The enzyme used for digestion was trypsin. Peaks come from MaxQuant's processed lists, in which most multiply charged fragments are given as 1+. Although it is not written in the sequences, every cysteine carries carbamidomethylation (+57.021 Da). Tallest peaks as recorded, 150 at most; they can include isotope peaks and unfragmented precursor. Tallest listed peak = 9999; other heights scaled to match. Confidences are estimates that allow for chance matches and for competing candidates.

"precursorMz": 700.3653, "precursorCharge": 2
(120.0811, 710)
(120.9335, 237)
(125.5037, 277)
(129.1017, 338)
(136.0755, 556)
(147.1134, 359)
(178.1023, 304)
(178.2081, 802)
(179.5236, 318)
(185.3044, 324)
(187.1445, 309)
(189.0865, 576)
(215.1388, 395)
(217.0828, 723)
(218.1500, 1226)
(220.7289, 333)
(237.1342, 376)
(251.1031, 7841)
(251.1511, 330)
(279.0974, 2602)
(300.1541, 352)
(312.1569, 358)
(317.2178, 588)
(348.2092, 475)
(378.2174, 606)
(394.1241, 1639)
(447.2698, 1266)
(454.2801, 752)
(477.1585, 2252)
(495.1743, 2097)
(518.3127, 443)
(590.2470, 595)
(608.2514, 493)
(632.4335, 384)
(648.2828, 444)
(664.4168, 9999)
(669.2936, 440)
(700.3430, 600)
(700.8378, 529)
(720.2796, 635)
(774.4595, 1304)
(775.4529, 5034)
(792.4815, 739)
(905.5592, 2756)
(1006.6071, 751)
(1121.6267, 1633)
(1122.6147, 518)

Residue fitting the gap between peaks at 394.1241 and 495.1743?
A difference of 101.0502 is observed; it matches threonine (T), residue mass 101.0477.

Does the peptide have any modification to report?
No reportable modification.

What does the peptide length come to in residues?
The peptide has 12 residues.

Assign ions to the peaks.
147.1134 is y_1+ +K; 218.1500 is y_2+ +A; 317.2178 is y_3+ +V; 454.2801 is y_4+ +H; 664.4168 is y_6+ +PL; 792.4815 is y_7+ +Q; 905.5592 is y_8+ +L; 1006.6071 is y_9+ +T; 1121.6267 is y_10+ +D; 279.0974 is b_2+ +DY; 394.1241 is b_3+ +D; 495.1743 is b_4+ +T; 608.2514 is b_5+ +L; 129.1017 is y_1-H2O+; 775.4529 is y_7-NH3+; 477.1585 is b_4-H2O+; 590.2470 is b_5-H2O+; 251.1031 is a_2+; 187.1445 is TL-CO internal; 189.0865 is DT-CO internal; 215.1388 is TL internal; 217.0828 is DT internal; 237.1342 is HV internal; 251.1511 is LH internal; 447.2698 is PLHV internal; 518.3127 is PLHVA internal; 136.0755 is Y immonium

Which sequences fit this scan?
1. DYDTLQPLHVAK (near certain)

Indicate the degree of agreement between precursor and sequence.
Taking 700.3644 as the calculated m/z, the error equals +1.2 ppm.

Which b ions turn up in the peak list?
b2, b3, b4 and b5.

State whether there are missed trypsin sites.
No, none.

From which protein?
Electron transfer flavoprotein subunit beta (LOC113505026, A0A7E5WRD6, Trichoplusia ni), residues 93 to 104.